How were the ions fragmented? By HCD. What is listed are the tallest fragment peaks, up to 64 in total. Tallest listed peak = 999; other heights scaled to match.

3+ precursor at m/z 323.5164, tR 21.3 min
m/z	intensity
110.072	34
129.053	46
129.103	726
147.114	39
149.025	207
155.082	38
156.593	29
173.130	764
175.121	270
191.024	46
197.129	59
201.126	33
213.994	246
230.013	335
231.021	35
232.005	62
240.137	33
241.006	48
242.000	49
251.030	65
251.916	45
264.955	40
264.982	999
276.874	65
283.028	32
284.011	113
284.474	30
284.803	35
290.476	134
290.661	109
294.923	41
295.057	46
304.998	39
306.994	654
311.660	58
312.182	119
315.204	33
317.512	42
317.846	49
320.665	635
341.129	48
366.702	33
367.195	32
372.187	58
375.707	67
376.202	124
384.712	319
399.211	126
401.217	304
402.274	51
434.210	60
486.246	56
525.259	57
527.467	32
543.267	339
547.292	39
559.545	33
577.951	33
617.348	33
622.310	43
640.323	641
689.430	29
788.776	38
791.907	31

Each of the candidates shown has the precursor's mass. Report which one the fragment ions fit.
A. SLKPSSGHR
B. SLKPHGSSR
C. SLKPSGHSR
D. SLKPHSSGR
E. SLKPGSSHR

E, that is, SLKPGSSHR. b and y ions matched in the spectrum: 8 for A, 6 for B, 7 for C, 6 for D and 10 for E.

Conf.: almost certain, 99%
Assigned peaks: 110.072: imm(H) | 155.082: internal-PG | 156.593: y2²⁺ | 173.130: a2 | 175.121: y1 | 201.126: b2 | 311.660: y6-H2O²⁺ | 312.182: y2 | 317.512: parent-H2O³⁺ | 317.846: parent-NH3³⁺ | 320.665: y6²⁺ | 375.707: y7-H2O²⁺ | 376.202: y7-NH3²⁺ | 384.712: y7²⁺ | 399.211: y3 | 486.246: y4 | 525.259: y5-H2O | 543.267: y5 | 622.310: y6-H2O | 640.323: y6